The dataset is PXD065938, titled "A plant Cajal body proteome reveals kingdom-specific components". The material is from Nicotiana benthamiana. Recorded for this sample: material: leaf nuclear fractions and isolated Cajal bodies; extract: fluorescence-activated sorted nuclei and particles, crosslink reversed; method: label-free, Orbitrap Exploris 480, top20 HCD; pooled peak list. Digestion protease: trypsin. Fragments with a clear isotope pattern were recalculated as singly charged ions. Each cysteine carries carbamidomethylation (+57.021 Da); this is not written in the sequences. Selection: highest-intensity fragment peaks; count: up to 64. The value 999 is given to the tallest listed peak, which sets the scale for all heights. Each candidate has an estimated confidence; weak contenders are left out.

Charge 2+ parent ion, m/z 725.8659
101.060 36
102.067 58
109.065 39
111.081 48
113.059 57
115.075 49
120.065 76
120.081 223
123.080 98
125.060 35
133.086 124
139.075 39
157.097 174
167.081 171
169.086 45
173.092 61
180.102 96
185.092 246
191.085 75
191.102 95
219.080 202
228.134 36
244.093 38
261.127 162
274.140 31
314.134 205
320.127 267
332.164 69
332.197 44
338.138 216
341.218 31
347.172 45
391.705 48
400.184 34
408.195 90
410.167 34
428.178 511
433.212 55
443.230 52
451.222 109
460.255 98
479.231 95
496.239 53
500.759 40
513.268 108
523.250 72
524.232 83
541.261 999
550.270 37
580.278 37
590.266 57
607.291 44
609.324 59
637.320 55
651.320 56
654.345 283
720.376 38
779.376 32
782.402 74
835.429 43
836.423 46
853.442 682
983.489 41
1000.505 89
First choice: (ac)-AAENLIQAFIM(ox)AT
Match confidence: 75%
Observed mass: 1449.717 Da
Assignments:
120.065,y1
120.081,imm(F)
157.097,a2
167.081,b2-18
173.092,y2-18
185.092,b2
191.085,M(ox)A-28 internal
191.102,y2
219.080,M(ox)A internal
228.134,NL internal
244.093,EN internal
261.127,IM(ox) internal
274.140,y3-64
314.134,b3
320.127,y3-18
332.164,IM(ox)A internal
332.197,AFI internal
338.138,y3
341.218,NLI internal
347.172,QAF internal
400.184,a4
408.195,FIM(ox) internal
410.167,b4-18
428.178,b4
433.212,y4-18
451.222,y4
460.255,IQAF internal
479.231,AFIM(ox) internal
513.268,a5
523.250,b5-18
524.232,b5-17
541.261,b5
580.278,y5-18
637.320,b6-17
651.320,y6-18
654.345,b6
779.376,y7-18
782.402,b7
835.429,b8-18
853.442,b8
983.489,b9-17
1000.505,b9